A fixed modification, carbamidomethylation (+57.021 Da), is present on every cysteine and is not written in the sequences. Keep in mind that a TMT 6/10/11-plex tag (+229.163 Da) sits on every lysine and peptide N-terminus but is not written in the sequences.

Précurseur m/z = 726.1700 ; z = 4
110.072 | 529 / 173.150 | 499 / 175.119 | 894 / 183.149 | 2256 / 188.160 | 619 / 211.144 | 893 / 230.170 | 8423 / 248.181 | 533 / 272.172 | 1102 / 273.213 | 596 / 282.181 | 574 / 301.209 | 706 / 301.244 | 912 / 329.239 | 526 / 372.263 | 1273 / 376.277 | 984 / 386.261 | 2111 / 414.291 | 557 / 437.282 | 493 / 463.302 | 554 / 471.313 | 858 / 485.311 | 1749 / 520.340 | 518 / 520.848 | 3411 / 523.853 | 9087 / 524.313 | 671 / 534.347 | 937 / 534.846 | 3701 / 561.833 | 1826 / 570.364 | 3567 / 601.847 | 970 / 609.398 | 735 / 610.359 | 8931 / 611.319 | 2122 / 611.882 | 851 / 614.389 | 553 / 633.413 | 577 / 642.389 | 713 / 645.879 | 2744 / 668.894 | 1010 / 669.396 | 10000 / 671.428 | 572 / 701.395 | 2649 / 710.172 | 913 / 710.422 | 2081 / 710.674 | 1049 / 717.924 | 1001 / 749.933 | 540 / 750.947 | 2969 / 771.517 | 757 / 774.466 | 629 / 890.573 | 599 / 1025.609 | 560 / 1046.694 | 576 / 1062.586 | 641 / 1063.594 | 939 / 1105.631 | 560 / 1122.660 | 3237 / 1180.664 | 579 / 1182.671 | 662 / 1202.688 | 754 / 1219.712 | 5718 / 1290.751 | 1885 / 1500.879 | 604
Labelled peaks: 610.359 [y_9^2]; 230.170 [tag ion]; 1219.712 [y_9]; 534.846 [b_6^2]; 570.364 [b_7^2]; 1122.660 [y_8]; 750.947 [y_12^2]; 645.879 [y_10^2]; 701.395 [b_9^2]; 183.149 [int PI-CO]; 386.261 [b_3^2]; 710.422 [p-CH4SO^4+i]; 1290.751 [y_10]; 561.833 [y_8^2]; 485.311 [b_5^2]; 272.172 [y_2]; 710.674 [p-CH4SO^4+2i]; 601.847 [y_9-NH3^2]; 710.172 [p-CH4SO^4]; 175.119 [y_1]; 211.144 [int PI]; 771.517 [b_3]; 1202.688 [y_9-NH3]; 1500.879 [y_12]; 282.181 [int PIA]; 1025.609 [y_7]; 1105.631 [y_8-NH3]
Suggested sequence: PSKPTVAM[Oxidation]DPIAPPGKPQNPR (confidence 99%)
Modified residues: oxidation on M8 | Elemental formula: C121[13C]12H220N31[15N]3O35S | Theoretical neutral mass: 2900.6515 Da | Precursor error: -0.2 ppm | Intensity explained: 57% | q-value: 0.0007

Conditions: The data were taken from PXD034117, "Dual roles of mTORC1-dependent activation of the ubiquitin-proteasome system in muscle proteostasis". The analysed material came from Mus musculus. Experimental condition: material: skeletal muscle. The peptides come from proteins digested with trypsin. Which instrument? Q Exactive HF.